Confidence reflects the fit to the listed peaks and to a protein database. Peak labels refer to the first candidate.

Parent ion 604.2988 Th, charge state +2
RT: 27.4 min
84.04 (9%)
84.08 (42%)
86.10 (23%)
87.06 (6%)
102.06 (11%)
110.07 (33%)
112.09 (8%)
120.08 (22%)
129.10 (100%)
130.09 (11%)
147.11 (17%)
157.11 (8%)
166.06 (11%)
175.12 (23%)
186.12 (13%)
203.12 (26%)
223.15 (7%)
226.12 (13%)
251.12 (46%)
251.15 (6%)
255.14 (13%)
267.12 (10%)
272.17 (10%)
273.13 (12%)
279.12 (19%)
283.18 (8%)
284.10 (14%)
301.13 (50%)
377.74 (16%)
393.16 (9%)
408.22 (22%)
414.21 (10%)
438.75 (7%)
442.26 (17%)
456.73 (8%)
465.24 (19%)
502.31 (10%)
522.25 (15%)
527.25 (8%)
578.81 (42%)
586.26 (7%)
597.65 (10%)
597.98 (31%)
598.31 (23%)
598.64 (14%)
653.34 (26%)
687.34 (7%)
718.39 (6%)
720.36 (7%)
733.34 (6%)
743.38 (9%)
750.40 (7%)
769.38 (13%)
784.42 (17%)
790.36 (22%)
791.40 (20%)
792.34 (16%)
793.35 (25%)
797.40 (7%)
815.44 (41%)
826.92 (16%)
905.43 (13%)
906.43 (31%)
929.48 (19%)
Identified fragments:
84.04: Q-NH3 immonium
84.08: K-NH3 immonium
87.06: N immonium
112.09: R-NH3 immonium
120.08: F immonium
129.10: y1-H2O
130.09: y1-NH3
147.11: y1
251.12: a2
279.12: b2
393.16: b3
408.22: y7++
456.73: y8-NH3++
465.24: y8++
502.31: y4
718.39: y6
815.44: y7
929.48: y8
Peptide call: FMNPTDQARK
Assignment confidence: confident, 99%
Elemental formula: C51H82N16O16S
Precursor error: +1.2 ppm
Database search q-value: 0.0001
Source protein: WW domain-binding protein 11 (Wbp11, Q923D5)
Location: 14-23
Taxon: Mus musculus
Neutral mass: 1206.583 Da
Residues the ladder does not order: F1-M2, T5-D6, Q7-R9

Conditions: The sample material stems from Mus musculus. Proteolysis: trypsin. Peptides were fragmented with HCD and the spectra were recorded on Q Exactive HF-X.